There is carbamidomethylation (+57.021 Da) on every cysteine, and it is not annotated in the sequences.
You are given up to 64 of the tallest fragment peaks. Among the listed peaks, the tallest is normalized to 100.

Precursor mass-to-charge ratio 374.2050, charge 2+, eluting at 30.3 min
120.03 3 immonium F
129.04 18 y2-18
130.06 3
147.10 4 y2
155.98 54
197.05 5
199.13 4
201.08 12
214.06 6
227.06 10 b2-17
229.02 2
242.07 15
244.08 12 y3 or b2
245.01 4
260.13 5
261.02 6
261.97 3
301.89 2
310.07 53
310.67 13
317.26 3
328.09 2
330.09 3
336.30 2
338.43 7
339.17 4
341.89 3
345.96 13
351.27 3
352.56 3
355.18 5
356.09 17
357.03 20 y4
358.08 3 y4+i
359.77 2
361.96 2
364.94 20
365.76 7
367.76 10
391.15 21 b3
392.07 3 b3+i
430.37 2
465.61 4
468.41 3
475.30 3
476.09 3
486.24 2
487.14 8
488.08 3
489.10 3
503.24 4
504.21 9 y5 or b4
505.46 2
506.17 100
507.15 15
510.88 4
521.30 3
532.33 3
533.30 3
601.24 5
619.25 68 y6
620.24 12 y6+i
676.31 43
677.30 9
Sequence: KDFLPAG
Certainty: fairly high
Mods: none
Formula: C35H54N8O10
Matched intensity: 26%
Measured neutral mass: 746.395 Da
Cleavage: one end was not made by the enzyme

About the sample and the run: Experimental condition: run type: standard; material: synthetic tryptic peptide pool. Setup: Orbitrap Fusion ETD, CID. MS2 resolution: low (0.5 m/z tolerance). Sample: chemically synthesised peptides.